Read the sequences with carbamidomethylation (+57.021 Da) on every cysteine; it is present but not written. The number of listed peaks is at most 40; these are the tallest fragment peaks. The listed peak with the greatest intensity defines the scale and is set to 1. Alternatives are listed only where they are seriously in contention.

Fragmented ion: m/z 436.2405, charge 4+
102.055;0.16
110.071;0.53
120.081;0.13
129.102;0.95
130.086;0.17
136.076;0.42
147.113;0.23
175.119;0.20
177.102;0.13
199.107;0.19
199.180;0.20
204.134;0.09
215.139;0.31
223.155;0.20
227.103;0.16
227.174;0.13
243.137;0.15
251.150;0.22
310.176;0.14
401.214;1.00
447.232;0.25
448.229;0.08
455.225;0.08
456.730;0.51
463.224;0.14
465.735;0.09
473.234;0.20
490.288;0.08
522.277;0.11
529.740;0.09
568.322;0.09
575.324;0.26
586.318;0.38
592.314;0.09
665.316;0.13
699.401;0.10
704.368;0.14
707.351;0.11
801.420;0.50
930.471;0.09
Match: NKETLIIEPEKNASR (prob. 99%)
Modified residues: none
Formula: C74H128N22O26
Calculated monoisotopic mass: 1740.9370 Da
Precursor mass error: -2.4 ppm
Matched intensity: 55%
Backbone bonds with an ion: 9 of 14
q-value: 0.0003
Protein: Protein phosphatase 1 regulatory subunit 12A (Ppp1r12a, Q9DBR7)
Location: 319-333
Taxon: Mus musculus
Measured neutral mass: 1740.933 Da
Residues the ladder does not order: N1-T4, N12-S14
Identified fragments: [(102.055, "imm E"), (175.119, "y1"), (199.107, "internal EP-28"), (199.180, "internal LI-28"), (215.139, "internal TL"), (227.103, "internal EP"), (227.174, "internal LI"), (401.214, "y7(2+)"), (447.232, "y4"), (455.225, "b4-18"), (456.730, "y8-18(2+)"), (465.735, "y8(2+)"), (473.234, "b4"), (522.277, "y9(2+)"), (575.324, "y5"), (586.318, "b5"), (699.401, "b6"), (704.368, "y6"), (801.420, "y7"), (930.471, "y8")]

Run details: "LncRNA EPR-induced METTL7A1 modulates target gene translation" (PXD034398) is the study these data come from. Biological source: Mus musculus. Peptides were produced with trypsin as the protease. Acquisition instrument: Q Exactive.